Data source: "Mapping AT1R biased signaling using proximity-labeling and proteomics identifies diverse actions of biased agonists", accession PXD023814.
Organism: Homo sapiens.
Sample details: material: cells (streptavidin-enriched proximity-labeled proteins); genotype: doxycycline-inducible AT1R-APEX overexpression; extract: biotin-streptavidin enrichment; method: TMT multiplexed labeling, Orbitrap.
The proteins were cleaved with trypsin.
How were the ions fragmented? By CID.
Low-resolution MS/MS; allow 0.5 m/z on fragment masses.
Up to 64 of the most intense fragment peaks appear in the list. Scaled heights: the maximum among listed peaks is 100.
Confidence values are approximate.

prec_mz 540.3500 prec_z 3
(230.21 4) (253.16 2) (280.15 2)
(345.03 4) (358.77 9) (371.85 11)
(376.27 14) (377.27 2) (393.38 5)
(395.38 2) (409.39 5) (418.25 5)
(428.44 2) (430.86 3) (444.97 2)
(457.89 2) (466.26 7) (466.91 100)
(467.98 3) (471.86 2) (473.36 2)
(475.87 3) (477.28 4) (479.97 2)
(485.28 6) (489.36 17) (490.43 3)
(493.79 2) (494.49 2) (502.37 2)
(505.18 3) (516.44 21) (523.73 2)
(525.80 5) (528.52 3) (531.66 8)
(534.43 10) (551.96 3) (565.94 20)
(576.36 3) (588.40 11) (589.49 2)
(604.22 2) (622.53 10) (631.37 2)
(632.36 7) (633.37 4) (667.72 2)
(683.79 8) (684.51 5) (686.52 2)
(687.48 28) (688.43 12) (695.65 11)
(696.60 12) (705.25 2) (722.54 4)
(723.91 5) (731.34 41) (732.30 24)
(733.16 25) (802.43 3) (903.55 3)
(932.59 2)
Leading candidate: [+229.1629]-K[+229.1629]ETDVVLK[+229.1629]
ID confidence: 0.99
Formula: C65[13C]12H134N13[15N]3O20
Calculated monoisotopic mass: 1618.0274 Da
Explained intensity: 48%
Bonds covered: 6 of 7
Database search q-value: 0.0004
Protein: A-kinase anchor protein 12 (AKAP12, Q02952)
Location: 1088-1095
Taxon: Homo sapiens
Ion assignments: y1 376.27, y2 489.36, y3 588.40, y4 687.48, y5 802.43, y6 903.55, b2++ 358.77, b4++ 466.91, b5++ 516.44, b6++ 565.94, b7++ 622.53, precursor-H2O+++ 534.43, y1 M+1 377.27, y2 M+1 490.43, y3 M+1 589.49